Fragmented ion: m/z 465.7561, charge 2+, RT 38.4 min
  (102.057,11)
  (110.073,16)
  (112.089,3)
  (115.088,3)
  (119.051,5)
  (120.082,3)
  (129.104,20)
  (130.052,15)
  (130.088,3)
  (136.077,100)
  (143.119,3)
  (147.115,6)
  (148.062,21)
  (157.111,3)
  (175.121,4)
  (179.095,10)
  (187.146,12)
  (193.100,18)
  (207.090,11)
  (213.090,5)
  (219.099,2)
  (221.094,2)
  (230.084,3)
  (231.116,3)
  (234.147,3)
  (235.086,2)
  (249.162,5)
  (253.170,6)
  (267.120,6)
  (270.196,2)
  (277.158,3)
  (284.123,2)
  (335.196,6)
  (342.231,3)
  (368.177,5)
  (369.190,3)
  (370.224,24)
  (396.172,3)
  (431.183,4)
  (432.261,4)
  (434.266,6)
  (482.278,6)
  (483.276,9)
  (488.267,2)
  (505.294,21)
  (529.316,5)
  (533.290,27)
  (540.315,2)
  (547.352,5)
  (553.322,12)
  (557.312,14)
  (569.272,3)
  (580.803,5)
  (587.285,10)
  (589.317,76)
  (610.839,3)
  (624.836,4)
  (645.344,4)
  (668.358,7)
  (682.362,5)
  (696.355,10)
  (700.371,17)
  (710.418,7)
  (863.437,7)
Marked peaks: 147.115 = y1; 234.147 = y2; 335.196 = y3; 434.266 = y4; 547.352 = y5; 710.418 = y6; 221.094 = b2; 129.104 = y1-H2O; 130.088 = y1-NH3; 193.100 = a2; 136.077 = imm(Y)
Candidates: {"GYYLVTSK": "very high, 99%"}
Mods: none; Molecular formula: C44H67N9O13; Monoisotopic mass: 929.4858 Da; Precursor error: +12.7 ppm; Bonds covered: 6 of 7; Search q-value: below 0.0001

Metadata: Sample details: material: bacterial cells; medium: meat simulation medium; time: exponential growth phase. Proteolysis: trypsin. MS2 spectra: HCD, acquired on Q Exactive HF-X.